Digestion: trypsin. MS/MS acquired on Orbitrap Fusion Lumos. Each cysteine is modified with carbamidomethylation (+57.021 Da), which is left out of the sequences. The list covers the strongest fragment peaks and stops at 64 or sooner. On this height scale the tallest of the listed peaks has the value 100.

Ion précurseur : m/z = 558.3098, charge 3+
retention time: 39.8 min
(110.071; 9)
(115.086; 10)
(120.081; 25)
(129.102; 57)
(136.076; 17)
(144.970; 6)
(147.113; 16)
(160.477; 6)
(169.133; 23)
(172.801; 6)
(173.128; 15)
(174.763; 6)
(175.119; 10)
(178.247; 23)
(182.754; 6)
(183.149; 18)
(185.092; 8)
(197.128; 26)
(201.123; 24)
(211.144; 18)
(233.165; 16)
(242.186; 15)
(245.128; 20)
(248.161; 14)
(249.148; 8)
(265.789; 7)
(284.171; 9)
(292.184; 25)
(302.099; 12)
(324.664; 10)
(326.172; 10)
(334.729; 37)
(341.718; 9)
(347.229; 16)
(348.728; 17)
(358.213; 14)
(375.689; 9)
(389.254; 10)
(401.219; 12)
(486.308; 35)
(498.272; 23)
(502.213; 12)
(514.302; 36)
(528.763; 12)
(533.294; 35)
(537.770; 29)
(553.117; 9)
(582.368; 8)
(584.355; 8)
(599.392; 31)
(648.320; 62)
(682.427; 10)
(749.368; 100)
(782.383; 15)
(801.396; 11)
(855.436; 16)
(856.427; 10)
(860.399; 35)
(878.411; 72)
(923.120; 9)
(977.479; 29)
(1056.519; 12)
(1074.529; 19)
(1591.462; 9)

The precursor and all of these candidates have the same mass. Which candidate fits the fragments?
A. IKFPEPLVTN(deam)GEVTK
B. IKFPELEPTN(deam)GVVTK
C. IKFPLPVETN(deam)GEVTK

C

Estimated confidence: 0.99
What each peak is:
immonium F: 120.081
y1-H2O: 129.102
y1: 147.113
int. PV-CO: 169.133
int. VT-CO: 173.128
int. PL-CO: 183.149
int. PV: 197.128
int. VT: 201.123
int. PL: 211.144
b2: 242.186
int. FP: 245.128
y2: 248.161
int. N(deam)GE: 302.099
y6²⁺: 324.664
int. PVE: 326.172
y3: 347.229
b6²⁺: 348.728
int. FPL: 358.213
b3: 389.254
b4: 486.308
y10-H2O²⁺: 528.763
y5: 533.294
y10²⁺: 537.770
b5-NH3: 582.368
b5: 599.392
y6: 648.320
y7: 749.368
y8-H2O: 860.399
y8: 878.411
y9: 977.479
y10-H2O: 1056.519
y10: 1074.529